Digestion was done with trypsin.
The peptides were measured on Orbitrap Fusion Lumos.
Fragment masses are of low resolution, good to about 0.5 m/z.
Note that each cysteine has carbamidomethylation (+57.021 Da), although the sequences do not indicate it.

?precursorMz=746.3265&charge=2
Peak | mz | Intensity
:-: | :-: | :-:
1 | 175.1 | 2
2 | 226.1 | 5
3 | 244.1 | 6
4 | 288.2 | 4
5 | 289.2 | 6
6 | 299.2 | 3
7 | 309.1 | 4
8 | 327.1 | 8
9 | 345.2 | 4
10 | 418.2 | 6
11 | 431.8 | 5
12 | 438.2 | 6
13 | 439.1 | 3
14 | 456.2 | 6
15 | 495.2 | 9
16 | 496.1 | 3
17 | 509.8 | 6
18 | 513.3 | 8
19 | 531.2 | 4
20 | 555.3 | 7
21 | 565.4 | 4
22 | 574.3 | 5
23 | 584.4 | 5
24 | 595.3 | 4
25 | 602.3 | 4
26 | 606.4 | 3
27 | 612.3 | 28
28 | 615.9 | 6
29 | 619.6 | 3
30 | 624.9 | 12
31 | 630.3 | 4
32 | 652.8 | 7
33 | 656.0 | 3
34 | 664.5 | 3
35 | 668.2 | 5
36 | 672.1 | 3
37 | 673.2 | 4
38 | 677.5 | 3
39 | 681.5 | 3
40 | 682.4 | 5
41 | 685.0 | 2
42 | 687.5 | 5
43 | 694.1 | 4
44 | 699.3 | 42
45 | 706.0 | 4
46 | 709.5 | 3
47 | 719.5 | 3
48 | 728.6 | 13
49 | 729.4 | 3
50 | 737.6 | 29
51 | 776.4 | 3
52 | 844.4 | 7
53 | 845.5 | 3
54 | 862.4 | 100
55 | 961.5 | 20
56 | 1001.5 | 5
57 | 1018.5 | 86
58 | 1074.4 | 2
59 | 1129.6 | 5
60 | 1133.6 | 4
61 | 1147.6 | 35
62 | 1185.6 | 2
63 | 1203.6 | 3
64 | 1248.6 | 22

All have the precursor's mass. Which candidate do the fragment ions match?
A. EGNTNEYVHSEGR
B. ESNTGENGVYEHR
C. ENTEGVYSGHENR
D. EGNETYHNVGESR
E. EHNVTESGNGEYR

The answer is C.

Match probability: 99%
Peak assignments:
m/z 862.4: y7+
m/z 1018.5: y9+
m/z 699.3: y6+
m/z 1147.6: y10+
m/z 737.6: prec-H2O++
m/z 612.3: y5+
m/z 1248.6: y11+
m/z 961.5: y8+
m/z 624.9: y11++
m/z 327.1: b3-H2O+
m/z 513.3: b5-H2O+
m/z 555.3: y4+
m/z 844.4: y7-H2O+
m/z 509.8: y9++
m/z 244.1: b2+
m/z 289.2: y2+
m/z 418.2: y3+
m/z 456.2: b4-H2O+
m/z 226.1: b2-H2O+
m/z 574.3: y10++
m/z 431.8: y7++
m/z 1001.5: y9-NH3+
m/z 630.3: b6+
m/z 595.3: y5-NH3+
m/z 345.2: b3+
m/z 531.2: b5+
m/z 1203.6: b11+
m/z 776.4: b7-NH3+
m/z 845.5: y7-H2O+ 13C
m/z 1185.6: b11-H2O+
m/z 175.1: y1+
m/z 1074.4: b10+